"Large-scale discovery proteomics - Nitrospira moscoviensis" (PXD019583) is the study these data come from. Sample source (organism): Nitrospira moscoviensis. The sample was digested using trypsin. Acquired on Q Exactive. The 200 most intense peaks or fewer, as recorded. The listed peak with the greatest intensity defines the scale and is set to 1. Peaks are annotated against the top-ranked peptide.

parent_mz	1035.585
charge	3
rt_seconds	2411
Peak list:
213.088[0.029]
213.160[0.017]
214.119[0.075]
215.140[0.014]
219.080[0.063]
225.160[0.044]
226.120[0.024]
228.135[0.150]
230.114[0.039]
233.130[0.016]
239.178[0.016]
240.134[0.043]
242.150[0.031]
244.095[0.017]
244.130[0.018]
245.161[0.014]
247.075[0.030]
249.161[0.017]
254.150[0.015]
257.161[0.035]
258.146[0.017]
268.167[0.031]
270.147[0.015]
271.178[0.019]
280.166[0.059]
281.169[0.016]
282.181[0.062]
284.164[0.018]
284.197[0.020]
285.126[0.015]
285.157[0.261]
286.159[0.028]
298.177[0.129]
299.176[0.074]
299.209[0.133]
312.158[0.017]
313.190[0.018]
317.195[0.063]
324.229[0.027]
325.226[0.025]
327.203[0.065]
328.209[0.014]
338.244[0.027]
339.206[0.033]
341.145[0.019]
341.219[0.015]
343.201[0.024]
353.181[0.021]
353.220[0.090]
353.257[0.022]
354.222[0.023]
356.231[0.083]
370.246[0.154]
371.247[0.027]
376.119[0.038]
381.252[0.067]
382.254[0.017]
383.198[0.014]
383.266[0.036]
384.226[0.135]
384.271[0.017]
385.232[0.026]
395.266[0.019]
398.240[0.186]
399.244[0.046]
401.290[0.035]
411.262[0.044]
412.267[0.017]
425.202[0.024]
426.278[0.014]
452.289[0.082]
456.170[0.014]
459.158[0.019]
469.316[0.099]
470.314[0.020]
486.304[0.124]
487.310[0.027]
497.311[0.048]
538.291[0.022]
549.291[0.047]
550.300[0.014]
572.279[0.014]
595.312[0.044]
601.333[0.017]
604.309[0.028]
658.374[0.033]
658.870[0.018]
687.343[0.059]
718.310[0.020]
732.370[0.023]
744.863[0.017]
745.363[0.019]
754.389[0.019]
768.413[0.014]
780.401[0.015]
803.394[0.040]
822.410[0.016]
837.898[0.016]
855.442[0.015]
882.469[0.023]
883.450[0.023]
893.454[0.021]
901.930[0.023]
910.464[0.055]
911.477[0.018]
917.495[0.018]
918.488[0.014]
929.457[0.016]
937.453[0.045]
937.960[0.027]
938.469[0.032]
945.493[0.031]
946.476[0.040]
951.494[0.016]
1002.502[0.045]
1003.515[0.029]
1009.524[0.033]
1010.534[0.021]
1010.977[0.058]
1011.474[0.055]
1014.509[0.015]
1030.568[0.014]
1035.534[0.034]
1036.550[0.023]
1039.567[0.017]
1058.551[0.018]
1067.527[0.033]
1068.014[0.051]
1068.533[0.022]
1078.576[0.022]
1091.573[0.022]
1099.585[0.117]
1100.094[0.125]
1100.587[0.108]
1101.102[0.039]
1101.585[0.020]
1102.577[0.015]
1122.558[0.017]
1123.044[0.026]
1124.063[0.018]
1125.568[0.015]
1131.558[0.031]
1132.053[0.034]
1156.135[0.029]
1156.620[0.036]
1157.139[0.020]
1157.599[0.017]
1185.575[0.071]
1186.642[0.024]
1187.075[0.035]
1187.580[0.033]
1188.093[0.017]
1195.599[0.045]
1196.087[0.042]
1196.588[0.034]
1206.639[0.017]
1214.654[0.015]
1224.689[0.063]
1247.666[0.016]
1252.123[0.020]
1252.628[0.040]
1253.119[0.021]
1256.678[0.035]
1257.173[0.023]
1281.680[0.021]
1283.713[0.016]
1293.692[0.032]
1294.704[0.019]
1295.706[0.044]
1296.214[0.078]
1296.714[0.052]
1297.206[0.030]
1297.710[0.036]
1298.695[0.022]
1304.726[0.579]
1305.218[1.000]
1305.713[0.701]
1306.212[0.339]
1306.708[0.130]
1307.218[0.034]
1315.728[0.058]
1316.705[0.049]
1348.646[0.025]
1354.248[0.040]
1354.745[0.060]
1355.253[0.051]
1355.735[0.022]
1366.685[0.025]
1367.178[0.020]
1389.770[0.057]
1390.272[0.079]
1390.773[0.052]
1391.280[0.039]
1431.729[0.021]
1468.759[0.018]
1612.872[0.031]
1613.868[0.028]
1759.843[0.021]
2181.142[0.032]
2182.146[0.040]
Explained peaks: internal GGV (214.119); b3 (228.135); internal AVP (268.167); y2-NH3 (271.178); internal PSL-H2O (280.166); internal PSL-H2O iso1 (281.169); internal VPS (284.164); internal GGVA (285.157); internal GGVA iso1 (286.159); internal PSL (298.177); a4 (299.209); internal LIP (324.229); b4 (327.203); b4 iso1 (328.209); y6-NH3 2+ (343.201); a5 (370.246); a5 iso1 (371.247); b5 (398.240); b5 iso1 (399.244); y3 (401.290); internal PSLI (411.262); internal PSLI iso1 (412.267); a6 (469.316); b6 (497.311); y11 2+ (658.374); y11 2+ iso1 (658.870); y13 2+ (780.401); y8 (917.495); y16-NH3 2+ (929.457); y19 2+ (1099.585); y19 2+ iso1 (1100.094); y19 2+ iso2 (1100.587); y20 2+ (1156.135); y22-NH3 2+ (1247.666); y23-H2O 2+ (1295.706); y23-NH3 2+ (1296.214); y23-NH3 2+ iso1 (1296.714); y23-NH3 2+ iso2 (1297.206); y23-NH3 2+ iso3 (1297.710); y11-NH3 (1298.695); y23 2+ (1304.726); y23 2+ iso1 (1305.218); y23 2+ iso2 (1305.713); y23 2+ iso3 (1306.212); y11 (1315.728); y24 2+ (1354.248); y24 2+ iso1 (1354.745); y24 2+ iso2 (1355.253); y25 2+ (1389.770); y25 2+ iso1 (1390.272); y25 2+ iso2 (1390.773); y25 2+ iso3 (1391.280); y19-NH3 (2181.142); y19-NH3 iso1 (2182.146)
Peptide candidates:
1. LGGVAVPSLIPLLVSEEDEIRQSATEIIR - 90%
Modified residues: none
Chemical formula: C137H234N36O45
Monoisotopic mass: 3103.7129 Da
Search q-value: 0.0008
From protein: HEAT repeat domain-containing protein (NITMOv2_4495, A0A0K2GJ17)
Position in protein: 157-185
Organism: Nitrospira moscoviensis
Observed mass: 3103.733 Da